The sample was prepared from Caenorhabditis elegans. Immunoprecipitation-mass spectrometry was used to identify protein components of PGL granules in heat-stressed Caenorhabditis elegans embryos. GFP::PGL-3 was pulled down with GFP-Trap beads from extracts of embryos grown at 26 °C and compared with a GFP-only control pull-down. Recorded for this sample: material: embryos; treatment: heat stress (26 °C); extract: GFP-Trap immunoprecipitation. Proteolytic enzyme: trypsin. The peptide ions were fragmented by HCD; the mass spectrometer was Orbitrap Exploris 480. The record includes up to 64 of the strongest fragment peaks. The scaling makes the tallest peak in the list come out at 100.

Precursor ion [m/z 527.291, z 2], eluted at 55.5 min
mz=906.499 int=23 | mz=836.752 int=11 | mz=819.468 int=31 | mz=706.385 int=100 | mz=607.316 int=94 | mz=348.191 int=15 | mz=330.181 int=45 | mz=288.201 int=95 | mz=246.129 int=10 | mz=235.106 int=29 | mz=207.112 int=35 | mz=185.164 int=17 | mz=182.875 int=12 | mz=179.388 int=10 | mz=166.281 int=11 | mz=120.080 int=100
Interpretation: FSIVGFDIR [confident]
Calculated monoisotopic mass: 1052.5655 Da
Protein match: Uncharacterized protein ZK1098.3 (ZK1098.3, P34603)
Position in protein: 508-516
Species: Caenorhabditis elegans
Measured neutral mass: 1052.567 Da
Order not fixed by the main ion series: G5-D7, I8-R9
Ion assignments:
* 120.080 = imm(F)
* 207.112 = a2
* 235.106 = b2
* 288.201 = y2
* 330.181 = b3-H2O
* 348.191 = b3
* 607.316 = y5
* 706.385 = y6
* 819.468 = y7
* 906.499 = y8